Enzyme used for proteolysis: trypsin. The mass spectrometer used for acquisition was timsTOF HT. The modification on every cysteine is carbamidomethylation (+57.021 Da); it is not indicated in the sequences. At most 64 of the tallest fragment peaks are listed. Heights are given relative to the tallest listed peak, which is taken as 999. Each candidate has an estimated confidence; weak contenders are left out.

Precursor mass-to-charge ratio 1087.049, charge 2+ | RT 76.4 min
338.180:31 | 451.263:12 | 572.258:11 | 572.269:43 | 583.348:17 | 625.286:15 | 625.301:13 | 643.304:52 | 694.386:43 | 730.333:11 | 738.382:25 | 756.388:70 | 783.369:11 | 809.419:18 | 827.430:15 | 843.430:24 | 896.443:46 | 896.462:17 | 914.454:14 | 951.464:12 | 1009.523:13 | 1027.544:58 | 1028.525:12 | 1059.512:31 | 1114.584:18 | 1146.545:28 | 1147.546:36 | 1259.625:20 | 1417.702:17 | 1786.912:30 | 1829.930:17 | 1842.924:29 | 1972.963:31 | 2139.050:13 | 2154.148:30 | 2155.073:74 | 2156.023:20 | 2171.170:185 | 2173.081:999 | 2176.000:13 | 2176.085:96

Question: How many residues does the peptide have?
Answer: Residue count: 21.

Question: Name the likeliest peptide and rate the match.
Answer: SLADGQALSAISYSDGSVLYR
Reliability: 99%

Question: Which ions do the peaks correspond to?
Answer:
  338.180 y2
  451.263 y3
  694.386 y6
  809.419 y7
  896.443 y8
  1059.512 y9
  1146.545 y10
  1259.625 y11
  1417.702 y13
  1786.912 y17
  951.464 y18++
  1972.963 y19
  572.269 b6
  643.304 b7
  756.388 b8
  843.430 b9
  914.454 b10
  1027.544 b11
  1114.584 b12
  625.301 b7-H2O
  738.382 b8-H2O
  1009.523 b11-H2O
  2173.081 precursor
  1147.546 y10 isotope